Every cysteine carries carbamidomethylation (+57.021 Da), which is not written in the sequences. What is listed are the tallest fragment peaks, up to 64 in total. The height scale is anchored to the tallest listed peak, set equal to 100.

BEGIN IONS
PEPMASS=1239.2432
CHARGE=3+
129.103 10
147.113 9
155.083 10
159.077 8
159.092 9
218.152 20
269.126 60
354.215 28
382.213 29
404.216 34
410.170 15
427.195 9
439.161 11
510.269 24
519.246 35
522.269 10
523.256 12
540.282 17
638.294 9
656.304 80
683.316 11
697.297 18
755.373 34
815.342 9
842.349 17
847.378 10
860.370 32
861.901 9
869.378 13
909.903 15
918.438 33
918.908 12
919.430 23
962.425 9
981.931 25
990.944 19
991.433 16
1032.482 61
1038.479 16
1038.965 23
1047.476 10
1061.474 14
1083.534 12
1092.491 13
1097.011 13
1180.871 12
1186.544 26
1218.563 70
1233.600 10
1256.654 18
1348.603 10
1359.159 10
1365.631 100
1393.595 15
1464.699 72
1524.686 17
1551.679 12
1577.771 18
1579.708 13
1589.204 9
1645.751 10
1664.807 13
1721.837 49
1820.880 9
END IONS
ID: ASPGNIQGCDLHEGDWGTVGSIVFWNYVHDGEAK - 0.99
Modified residues: only the fixed ones
Elemental formula: C164H235N45O53S
Monoisotopic mass: 3714.6798 Da
Precursor mass error: +7.5 ppm
Cleavages seen: 21 of 33
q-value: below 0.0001
Order taken from the database: A1-S2, P3-N5, G8-D15, G17-T18, G31-E32
Peak assignments: 129.10 y1-H2O, 147.11 y1, 155.08 int PG, 159.08 b2, 159.09 immonium W, 218.15 y2, 269.13 int PGN, 382.21 int PGNI, 404.22 y4, 410.17 b5-NH3, 427.20 b5, 439.16 int HEGD, 510.27 int PGNIQ, 519.25 y5, 522.27 b6-H2O, 523.26 b6-NH3, 540.28 b6, 638.29 y6-H2O, 656.30 y6, 683.32 y11^2, 755.37 y7, 860.37 b16-H2O^2, 869.38 b16^2, 918.44 y8, 1032.48 y9, 1186.54 y32^3, 1218.56 y10, 1348.60 y11-NH3, 1365.63 y11, 1464.70 y12, 1524.69 y27^2, 1551.68 b15, 1577.77 y13, 1579.71 y28-H2O^2, 1664.81 y14, 1721.84 y15, 1820.88 y16

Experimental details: Derived from Arabidopsis thaliana. Soluble protein extracts from 6-day-old seedlings grown on plates with or without the plastid translation inhibitor lincomycin were analysed by DDA proteomics to find chloroplast transit peptide fragments. Wild type and gun1 mutants were compared; the runs here are wild type (Col-0) only. Enzyme used for proteolysis: trypsin. Instrument of acquisition: Q Exactive.